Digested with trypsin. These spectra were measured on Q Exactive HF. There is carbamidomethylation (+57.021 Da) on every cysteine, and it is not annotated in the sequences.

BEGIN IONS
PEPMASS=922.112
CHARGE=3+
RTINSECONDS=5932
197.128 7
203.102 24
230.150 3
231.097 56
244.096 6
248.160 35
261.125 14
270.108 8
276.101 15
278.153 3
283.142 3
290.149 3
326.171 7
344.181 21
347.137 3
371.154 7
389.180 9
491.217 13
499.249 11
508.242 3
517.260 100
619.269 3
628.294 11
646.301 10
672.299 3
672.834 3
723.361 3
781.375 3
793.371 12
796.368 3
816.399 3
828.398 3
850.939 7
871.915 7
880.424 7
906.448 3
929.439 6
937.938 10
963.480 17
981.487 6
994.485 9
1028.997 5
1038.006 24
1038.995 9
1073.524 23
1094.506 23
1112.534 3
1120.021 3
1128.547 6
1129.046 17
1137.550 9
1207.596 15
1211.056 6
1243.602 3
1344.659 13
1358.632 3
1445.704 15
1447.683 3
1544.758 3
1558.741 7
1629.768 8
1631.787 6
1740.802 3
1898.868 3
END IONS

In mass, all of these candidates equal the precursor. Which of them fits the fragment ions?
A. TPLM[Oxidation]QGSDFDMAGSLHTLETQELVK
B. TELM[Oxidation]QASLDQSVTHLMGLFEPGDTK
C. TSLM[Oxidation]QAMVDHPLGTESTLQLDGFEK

The answer is B.

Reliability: 0.99
Ion assignments: y5 (517.26), b2 (231.10), y2 (248.16), a2 (203.10), y19(2+) (1038.01), y20(2+) (1073.52), y10 (1094.51), b3 (344.18), y9 (963.48), y21-NH3(2+) (1129.05), internal M[Oxidation]Q (276.10), y11 (1207.60), y13 (1445.70), internal LM[Oxidation] (261.13), y12 (1344.66), b4 (491.22), y7 (793.37), y5-H2O (499.25), y6-H2O (628.29), y6 (646.30), y17(2+) (937.94), y18(2+) (994.49), y21(2+) (1137.55), internal PGD (270.11), y16(2+) (880.42), y16-NH3(2+) (871.92), b3-H2O (326.17), internal PGDT (371.15), y17-NH3(2+) (929.44), y15 (1631.79), y21-H2O(2+) (1128.55), y22(2+) (1211.06), y19-H2O(2+) (1029.00), y14 (1544.76), y12(2+) (672.83), y15(2+) (816.40), internal M[Oxidation]QA (347.14), y8 (906.45), y13(2+) (723.36), b6-H2O (672.30), b5 (619.27), y2-H2O (230.15)